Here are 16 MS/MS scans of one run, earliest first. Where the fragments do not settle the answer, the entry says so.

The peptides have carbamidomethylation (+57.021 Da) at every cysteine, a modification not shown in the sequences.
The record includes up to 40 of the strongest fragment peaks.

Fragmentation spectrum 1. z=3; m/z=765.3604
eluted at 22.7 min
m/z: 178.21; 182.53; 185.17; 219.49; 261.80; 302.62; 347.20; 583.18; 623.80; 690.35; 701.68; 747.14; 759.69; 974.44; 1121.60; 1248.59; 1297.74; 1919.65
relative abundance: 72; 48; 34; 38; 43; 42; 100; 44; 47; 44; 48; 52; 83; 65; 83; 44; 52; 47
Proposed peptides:
* RTCNRPVPQHGGPSCAGDATR (60%)
Peaks accounted for: 347.20 is y3, 759.69 is precursor-NH3+++, 974.44 is b18++, 623.80 is b10++

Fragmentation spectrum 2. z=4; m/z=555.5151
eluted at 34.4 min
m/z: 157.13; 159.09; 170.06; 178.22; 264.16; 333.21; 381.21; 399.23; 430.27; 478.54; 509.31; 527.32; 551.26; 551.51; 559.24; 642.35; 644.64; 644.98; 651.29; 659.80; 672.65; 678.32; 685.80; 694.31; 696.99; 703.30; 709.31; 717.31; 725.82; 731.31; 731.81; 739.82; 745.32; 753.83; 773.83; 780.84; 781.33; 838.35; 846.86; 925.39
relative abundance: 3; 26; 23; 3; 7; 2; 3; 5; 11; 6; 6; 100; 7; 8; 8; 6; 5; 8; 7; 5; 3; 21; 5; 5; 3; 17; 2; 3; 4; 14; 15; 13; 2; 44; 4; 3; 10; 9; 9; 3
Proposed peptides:
* WTGRPTCRDTSCVDPPSVK (90%)
Theoretical neutral mass: 2218.0259 Da
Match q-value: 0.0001
Residues the ladder does not order: G3-S11, S17-K19
Peaks accounted for: 527.32 is y5, 159.09 is imm W, 678.32 is y18+++, 731.81 is b12-NH3++ M+1, 731.31 is b12-NH3++, 739.82 is b12++, 430.27 is y4, 838.35 is b14-NH3++, 846.86 is b14++, 644.98 is y17+++ M+1, 551.51 is precursor-NH3++++ M+1, 264.16 is y5++, 551.26 is precursor-NH3++++, 651.29 is b11-NH3++, 509.31 is y5-H2O, 642.35 is y6, 644.64 is y17+++, 659.80 is b11++, 780.84 is b13-NH3++, 381.21 is internal PPSV, 333.21 is y3

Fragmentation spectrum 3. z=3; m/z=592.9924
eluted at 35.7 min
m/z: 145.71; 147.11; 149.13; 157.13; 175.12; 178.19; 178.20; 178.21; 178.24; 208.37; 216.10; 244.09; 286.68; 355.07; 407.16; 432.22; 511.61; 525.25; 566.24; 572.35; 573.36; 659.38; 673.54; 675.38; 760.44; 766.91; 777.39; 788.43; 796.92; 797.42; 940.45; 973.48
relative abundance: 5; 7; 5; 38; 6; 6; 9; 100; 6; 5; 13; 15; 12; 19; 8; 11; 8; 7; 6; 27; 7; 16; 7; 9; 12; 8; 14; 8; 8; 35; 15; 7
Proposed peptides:
* AINEKLGQYTSPTAKR (90%)
Theoretical neutral mass: 1775.9530 Da
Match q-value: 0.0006
From protein: Uncharacterized protein (LOC723314, H9H2P7)
Residues the ladder does not order: A1-I2, N3-E4, K5-Y9, P12-K15
Peaks accounted for: 157.13 is a2, 572.35 is y5, 659.38 is y6, 760.44 is y7, 286.68 is y5++, 675.38 is y12++, 796.92 is y14++, 175.12 is y1

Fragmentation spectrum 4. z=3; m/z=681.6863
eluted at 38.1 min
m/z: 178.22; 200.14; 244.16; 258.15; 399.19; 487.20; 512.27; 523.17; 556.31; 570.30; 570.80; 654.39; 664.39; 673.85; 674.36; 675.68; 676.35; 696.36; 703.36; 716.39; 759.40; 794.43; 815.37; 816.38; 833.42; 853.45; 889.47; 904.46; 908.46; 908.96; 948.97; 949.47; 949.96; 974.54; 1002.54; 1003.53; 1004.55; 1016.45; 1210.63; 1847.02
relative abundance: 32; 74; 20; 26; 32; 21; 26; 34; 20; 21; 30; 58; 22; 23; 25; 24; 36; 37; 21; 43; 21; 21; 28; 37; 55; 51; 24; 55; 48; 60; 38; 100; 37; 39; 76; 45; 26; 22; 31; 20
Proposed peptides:
* NLASRPYSLHAHGLSYEK (90%)
Theoretical neutral mass: 2042.0334 Da
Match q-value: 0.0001
Residues the ladder does not order: N1-L2, A3-L9, G13-L14, S15-E17
Peaks accounted for: 1002.54 is b9, 200.14 is a2, 908.96 is y16++ M+1, 904.46 is y8, 833.42 is y7, 908.46 is y16++, 974.54 is a9, 948.97 is b17++, 696.36 is y6, 816.38 is y7-NH3, 1210.63 is b11, 258.15 is y2-H2O, 674.36 is b12++, 675.68 is precursor-H2O+++, 759.40 is b14++, 570.30 is b10++

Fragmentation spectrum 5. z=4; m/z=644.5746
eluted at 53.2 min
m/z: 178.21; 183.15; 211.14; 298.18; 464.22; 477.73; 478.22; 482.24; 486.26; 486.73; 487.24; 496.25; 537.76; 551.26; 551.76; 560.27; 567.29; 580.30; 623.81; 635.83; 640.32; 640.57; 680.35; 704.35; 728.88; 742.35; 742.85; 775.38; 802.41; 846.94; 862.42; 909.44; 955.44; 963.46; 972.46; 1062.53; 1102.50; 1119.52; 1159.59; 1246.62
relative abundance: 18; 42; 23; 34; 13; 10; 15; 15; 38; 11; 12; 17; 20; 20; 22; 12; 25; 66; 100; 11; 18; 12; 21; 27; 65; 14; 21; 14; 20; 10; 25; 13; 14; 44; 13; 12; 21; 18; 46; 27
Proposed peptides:
* QSHKYQAEFPISPVTSAHAGTYR (99%)
Theoretical neutral mass: 2574.2615 Da
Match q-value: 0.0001
Residues the ladder does not order: Q1-E8, G20-R23
Peaks accounted for: 623.81 is y12++, 580.30 is y11++, 728.88 is y14++, 1159.59 is y11, 963.46 is y9, 183.15 is internal PI-CO, 486.26 is y14+++, 298.18 is internal PIS, 704.35 is y6, 1246.62 is y12, 567.29 is y5, 862.42 is y8, 211.14 is internal PI, 551.76 is b9-NH3++, 1102.50 is b9-NH3, 680.35 is y13++, 551.26 is b9-H2O++, 802.41 is y15++, 640.32 is precursor-NH3++++, 1119.52 is b9, 496.25 is y4, 478.22 is b8-NH3++, 482.24 is y9++, 955.44 is b8-NH3, 775.38 is y7, 464.22 is b4-NH3, 972.46 is b8, 640.57 is precursor-NH3++++ M+1, 1062.53 is y10, 560.27 is b9++, 486.73 is b8++, 477.73 is b8-H2O++

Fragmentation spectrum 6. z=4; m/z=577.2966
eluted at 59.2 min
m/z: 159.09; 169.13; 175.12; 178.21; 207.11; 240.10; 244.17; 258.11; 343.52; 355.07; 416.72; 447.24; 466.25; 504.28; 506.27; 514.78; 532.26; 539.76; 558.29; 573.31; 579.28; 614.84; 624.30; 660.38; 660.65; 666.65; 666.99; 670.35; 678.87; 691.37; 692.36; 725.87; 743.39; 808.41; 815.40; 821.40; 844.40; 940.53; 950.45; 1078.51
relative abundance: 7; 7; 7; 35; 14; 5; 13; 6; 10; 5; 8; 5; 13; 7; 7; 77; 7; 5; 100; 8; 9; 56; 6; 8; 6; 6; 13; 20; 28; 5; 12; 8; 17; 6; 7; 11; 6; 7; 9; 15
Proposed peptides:
* AYKSELEEQLSPVAEETRAR (99%)
Theoretical neutral mass: 2305.1550 Da
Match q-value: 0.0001
From protein: Apolipoprotein E (APOE, Q28502)
Residues the ladder does not order: A1-Y2, K3-E5, A14-A19
Peaks accounted for: 558.29 is y10++, 514.78 is y9++, 614.84 is y11++, 678.87 is y12++, 670.35 is y12-NH3++, 743.39 is y13++, 1078.51 is b9, 207.11 is a2, 466.25 is y8++, 692.36 is b6, 821.40 is b7, 343.52 is y9+++, 579.28 is b5, 950.45 is b8, 416.72 is y7++, 175.12 is y1, 815.40 is y7-NH3, 506.27 is y9-NH3++, 258.11 is internal EQ, 240.10 is internal EQ-H2O, 539.76 is b9++, 691.37 is y18+++

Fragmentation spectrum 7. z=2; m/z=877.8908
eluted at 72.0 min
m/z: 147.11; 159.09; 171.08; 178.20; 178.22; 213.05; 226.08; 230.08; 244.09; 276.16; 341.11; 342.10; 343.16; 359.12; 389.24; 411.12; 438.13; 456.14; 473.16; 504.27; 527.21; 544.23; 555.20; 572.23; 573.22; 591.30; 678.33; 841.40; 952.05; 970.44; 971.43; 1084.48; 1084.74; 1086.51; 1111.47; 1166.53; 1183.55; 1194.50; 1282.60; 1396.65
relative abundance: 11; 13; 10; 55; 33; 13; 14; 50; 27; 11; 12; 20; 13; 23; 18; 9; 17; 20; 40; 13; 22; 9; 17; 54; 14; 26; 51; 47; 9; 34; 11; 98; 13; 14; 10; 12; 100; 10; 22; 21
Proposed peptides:
* DNENVVNEYSSDLEK (99%)
Theoretical neutral mass: 1753.7643 Da
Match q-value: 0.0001
Residues the ladder does not order: D1-N2
Peaks accounted for: 1183.55 is y10, 1084.48 is y9, 572.23 is b5, 678.33 is y6, 230.08 is b2, 841.40 is y7, 473.16 is b4, 970.44 is y8, 244.09 is internal NE, 591.30 is y5, 359.12 is b3, 1396.65 is y12, 456.14 is b4-NH3, 342.10 is b3-NH3, 389.24 is y3, 555.20 is b5-NH3, 226.08 is internal NE-H2O, 504.27 is y4, 213.05 is b2-NH3, 343.16 is internal ENV, 1166.53 is y10-NH3, 341.11 is b3-H2O, 147.11 is y1, 276.16 is y2

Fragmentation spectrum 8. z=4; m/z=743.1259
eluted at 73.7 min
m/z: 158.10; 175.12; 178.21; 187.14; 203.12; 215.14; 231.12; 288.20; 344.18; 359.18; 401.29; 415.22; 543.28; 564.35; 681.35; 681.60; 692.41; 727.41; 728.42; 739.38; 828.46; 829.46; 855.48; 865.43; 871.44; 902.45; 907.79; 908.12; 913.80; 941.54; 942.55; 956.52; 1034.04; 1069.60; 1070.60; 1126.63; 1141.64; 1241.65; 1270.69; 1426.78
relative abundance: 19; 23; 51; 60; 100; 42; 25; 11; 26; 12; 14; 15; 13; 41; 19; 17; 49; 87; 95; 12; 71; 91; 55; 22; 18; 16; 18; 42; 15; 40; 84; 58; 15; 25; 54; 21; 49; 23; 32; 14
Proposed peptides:
* MVQQECKHFQNLGKDGLTYQYLIR (99%)
Theoretical neutral mass: 2968.4688 Da
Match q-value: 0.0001
Residues the ladder does not order: M1-V2, Q4-L12, G13-K14
Peaks accounted for: 203.12 is a2, 956.52 is y7, 855.48 is y6, 692.41 is y5, 564.35 is y4, 231.12 is b2, 1069.60 is y8, 1241.65 is y10, 175.12 is y1, 1126.63 is y9, 913.80 is y22+++, 401.29 is y3, 1426.78 is y12, 359.18 is b3, 288.20 is y2

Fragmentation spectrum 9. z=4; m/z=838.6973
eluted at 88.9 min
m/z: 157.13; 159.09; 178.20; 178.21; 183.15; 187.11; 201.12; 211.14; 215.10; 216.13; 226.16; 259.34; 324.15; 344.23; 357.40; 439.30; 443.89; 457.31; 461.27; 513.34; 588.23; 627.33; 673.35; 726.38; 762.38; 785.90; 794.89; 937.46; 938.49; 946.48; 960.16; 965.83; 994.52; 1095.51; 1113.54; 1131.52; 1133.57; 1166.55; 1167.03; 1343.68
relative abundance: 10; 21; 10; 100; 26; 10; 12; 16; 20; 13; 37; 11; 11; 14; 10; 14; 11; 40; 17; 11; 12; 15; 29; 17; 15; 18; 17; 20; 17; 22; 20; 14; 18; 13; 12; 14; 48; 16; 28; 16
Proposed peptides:
* SKKIPITYDNGFLFIHTDKPVYTPDQSVK (90%)
Theoretical neutral mass: 3350.7551 Da
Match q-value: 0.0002
From protein: Complement C5 (C5, F7GHV1)
Residues the ladder does not order: S1-K2, P5-F12, L13-K19, P20-V21, Y22-T23, P24-D25, Q26-K29
Peaks accounted for: 1133.57 is y10, 457.31 is b4, 673.35 is y6, 937.46 is y8, 994.52 is y17++, 461.27 is y4, 965.83 is y25+++, 439.30 is b4-H2O, 344.23 is b3, 216.13 is b2

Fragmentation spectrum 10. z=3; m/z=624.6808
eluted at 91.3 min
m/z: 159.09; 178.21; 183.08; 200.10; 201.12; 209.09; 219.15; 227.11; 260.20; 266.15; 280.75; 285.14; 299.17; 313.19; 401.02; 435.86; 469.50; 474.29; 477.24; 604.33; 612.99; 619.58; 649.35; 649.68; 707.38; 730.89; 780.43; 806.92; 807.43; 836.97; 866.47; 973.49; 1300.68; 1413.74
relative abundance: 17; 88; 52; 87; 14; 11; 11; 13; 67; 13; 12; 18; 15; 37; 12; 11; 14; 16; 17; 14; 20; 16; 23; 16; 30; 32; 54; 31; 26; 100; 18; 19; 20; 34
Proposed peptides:
* AQLVDMKRLEVDVDIK (90%)
Theoretical neutral mass: 1871.0186 Da
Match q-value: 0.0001
Residues the ladder does not order: A1-Q2, D5-D12, V13-D14, I15-K16
Peaks accounted for: 836.97 is y14++, 200.10 is b2, 260.20 is y2, 780.43 is y13++, 183.08 is b2-NH3, 313.19 is b3, 730.89 is y12++, 806.92 is b14++, 474.29 is y4

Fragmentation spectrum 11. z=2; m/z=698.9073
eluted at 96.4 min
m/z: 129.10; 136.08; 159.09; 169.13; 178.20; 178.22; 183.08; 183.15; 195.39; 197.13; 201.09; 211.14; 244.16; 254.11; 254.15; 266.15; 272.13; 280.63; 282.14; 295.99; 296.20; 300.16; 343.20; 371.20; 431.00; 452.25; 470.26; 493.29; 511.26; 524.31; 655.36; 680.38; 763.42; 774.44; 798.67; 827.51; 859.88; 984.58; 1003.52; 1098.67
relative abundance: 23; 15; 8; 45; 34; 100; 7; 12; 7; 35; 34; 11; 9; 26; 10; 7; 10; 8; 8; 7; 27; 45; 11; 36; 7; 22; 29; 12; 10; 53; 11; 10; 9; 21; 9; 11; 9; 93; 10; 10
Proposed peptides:
* EAVLPLTVAEVQK (90%)
Theoretical neutral mass: 1395.7973 Da
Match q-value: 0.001
Residues the ladder does not order: E1-A2, P5-L6, T7-K13
Peaks accounted for: 984.58 is y9, 300.16 is b3, 201.09 is b2, 129.10 is y1-H2O, 774.44 is y7, 282.14 is b3-H2O, 183.08 is b2-H2O

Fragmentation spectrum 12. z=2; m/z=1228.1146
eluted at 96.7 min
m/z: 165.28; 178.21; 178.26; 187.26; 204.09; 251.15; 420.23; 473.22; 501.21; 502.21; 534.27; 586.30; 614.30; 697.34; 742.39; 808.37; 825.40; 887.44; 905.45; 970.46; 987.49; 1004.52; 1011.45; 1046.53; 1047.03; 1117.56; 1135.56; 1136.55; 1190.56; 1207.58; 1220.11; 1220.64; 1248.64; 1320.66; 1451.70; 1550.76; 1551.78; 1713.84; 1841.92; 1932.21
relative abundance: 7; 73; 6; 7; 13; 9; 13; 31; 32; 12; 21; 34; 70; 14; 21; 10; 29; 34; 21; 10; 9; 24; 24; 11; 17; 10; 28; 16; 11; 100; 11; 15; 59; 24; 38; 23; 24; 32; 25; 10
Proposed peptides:
* FTDHLKYVMLPVADQYNCIK (99%)
Theoretical neutral mass: 2454.2076 Da
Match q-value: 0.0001
Residues the ladder does not order: F1-D3, P11-V12, A13-D14, C18-K20
Peaks accounted for: 1207.58 is y10, 614.30 is b5, 1248.64 is b10, 1451.70 is y12, 586.30 is a5, 887.44 is b7-H2O, 1713.84 is y14, 501.21 is b4, 473.22 is a4, 825.40 is y6, 1135.56 is b9, 1841.92 is y15, 1320.66 is y11, 1551.78 is y13 M+1, 1004.52 is b8, 1011.45 is y8, 1550.76 is y13, 905.45 is b7, 742.39 is b6, 534.27 is y4, 1047.03 is y17++ M+1, 697.34 is y5, 420.23 is y3, 1046.53 is y17++, 1190.56 is y10-NH3, 808.37 is y6-NH3, 1117.56 is b9-H2O, 987.49 is b8-NH3, 251.15 is internal HL

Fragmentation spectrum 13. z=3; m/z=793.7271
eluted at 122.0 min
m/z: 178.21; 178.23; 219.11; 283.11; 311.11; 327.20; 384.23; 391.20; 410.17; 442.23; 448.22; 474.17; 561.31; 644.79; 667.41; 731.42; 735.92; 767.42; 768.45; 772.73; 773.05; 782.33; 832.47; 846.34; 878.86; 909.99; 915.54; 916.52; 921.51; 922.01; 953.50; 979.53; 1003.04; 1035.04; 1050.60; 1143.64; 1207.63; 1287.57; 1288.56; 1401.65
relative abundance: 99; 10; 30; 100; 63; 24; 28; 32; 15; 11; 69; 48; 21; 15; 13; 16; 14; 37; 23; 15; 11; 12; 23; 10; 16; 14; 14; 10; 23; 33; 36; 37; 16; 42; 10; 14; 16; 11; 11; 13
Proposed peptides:
* M(ox)YYSAVDPTKDIFTGLIGPM(ox)K (99%)
Theoretical neutral mass: 2378.1538 Da
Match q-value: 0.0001
Residues the ladder does not order: M1-Y2, A5-D7, P8-K10, G15-L16, P19-K21
Peaks accounted for: 283.11 is a2, 448.22 is y4, 311.11 is b2, 474.17 is b3, 1035.04 is y19++, 767.42 is y14++, 979.53 is y9, 953.50 is y18++, 922.01 is y18-CH4SO++ M+1, 391.20 is y3, 384.23 is y4-CH4SO, 327.20 is y3-CH4SO, 832.47 is y8, 921.51 is y18-CH4SO++, 561.31 is y5, 1003.04 is y19-CH4SO++, 1207.63 is y11, 731.42 is y7, 410.17 is b3-CH4SO, 909.99 is y17++, 1143.64 is y11-CH4SO, 667.41 is y7-CH4SO, 782.33 is b7-CH4SO, 442.23 is internal DPTK, 1287.57 is b11, 846.34 is b7

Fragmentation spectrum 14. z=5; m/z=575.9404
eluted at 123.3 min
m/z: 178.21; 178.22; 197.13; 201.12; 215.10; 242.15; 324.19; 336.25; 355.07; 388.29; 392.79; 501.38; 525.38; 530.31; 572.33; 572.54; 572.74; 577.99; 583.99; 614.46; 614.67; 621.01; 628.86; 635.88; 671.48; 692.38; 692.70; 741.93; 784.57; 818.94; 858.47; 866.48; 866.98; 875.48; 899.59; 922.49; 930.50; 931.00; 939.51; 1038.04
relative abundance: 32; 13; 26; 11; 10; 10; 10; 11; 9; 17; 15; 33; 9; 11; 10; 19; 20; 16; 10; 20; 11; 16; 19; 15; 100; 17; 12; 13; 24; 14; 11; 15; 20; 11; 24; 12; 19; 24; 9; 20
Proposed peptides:
* QLVEIEKVVLHPNYSQVDIGLIKLK (90%)
Theoretical neutral mass: 2874.6583 Da
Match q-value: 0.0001
Residues the ladder does not order: Q1-L2, V3-S15, K23-K25
Peaks accounted for: 671.48 is y6, 501.38 is y4, 931.00 is b16-NH3++, 784.57 is y7, 899.59 is y8, 1038.04 is b18-NH3++, 572.74 is precursor-NH3^5 M+1, 866.98 is b15-NH3++, 614.46 is y5, 572.54 is precursor-NH3^5, 930.50 is b16-H2O++, 388.29 is y3, 392.79 is y7++, 866.48 is b15-H2O++, 635.88 is b11-H2O++, 875.48 is b15++, 336.25 is y6++, 583.99 is b15+++, 215.10 is internal VD, 242.15 is b2, 572.33 is precursor-H2O^5, 324.19 is b3-NH3, 939.51 is b16++

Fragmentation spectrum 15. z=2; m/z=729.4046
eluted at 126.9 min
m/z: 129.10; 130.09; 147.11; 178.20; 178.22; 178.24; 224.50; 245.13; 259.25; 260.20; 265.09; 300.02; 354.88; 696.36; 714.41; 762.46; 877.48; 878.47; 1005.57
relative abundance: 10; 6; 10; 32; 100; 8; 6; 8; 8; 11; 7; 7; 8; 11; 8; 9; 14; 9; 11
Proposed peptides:
* (pyro)-QLVEKDLQNFLK (90%)
Theoretical neutral mass: 1456.7926 Da
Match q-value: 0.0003
From protein: Protein S100 (S100A9, F7F8G8)
Residues the ladder does not order: Q1-E4, L7-F10
Peaks accounted for: 877.48 is y7, 1005.57 is y8, 260.20 is y2, 696.36 is b6, 129.10 is y1-H2O, 147.11 is y1, 762.46 is y6, 130.09 is y1-NH3

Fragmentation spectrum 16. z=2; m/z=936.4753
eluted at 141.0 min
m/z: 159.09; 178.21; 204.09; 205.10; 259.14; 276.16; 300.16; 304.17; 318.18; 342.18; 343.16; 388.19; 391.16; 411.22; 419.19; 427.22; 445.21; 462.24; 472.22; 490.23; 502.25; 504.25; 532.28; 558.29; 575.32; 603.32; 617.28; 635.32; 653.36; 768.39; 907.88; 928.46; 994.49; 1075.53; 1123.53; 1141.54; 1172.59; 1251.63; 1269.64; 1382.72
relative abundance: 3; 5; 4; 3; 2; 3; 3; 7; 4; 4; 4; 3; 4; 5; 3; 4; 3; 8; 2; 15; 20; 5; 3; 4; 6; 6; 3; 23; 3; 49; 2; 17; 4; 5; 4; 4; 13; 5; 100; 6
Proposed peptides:
* ADVGFLPPFPTLDPEEK (99%)
Theoretical neutral mass: 1870.9353 Da
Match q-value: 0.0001
Residues the ladder does not order: A1-G4, P10-L12, P14-E15, E16-K17
Peaks accounted for: 1269.64 is y11, 635.32 is y11++, 502.25 is y4, 928.46 is y8, 490.23 is b5, 1172.59 is y10, 462.24 is a5, 304.17 is internal VGF, 603.32 is b6, 1382.72 is y12, 575.32 is a6, 1075.53 is y9, 1251.63 is y11-H2O, 342.18 is internal PPF, 343.16 is b4, 318.18 is internal GFL, 427.22 is internal PTLD, 419.19 is internal DVGF, 617.28 is y5, 276.16 is y2, 205.10 is internal GF, 653.36 is internal PPFPTL, 472.22 is b5-H2O

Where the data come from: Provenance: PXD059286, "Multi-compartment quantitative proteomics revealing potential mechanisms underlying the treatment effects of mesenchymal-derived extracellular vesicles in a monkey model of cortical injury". The sample originates from Macaca mulatta. Recorded for this sample: material: depleted plasma; health: cortical injury of primary motor cortex; time: 14 days after injury (before second infusion). Protein digestion was performed with trypsin. Note that the data were acquired on Orbitrap Fusion Lumos with HCD fragmentation.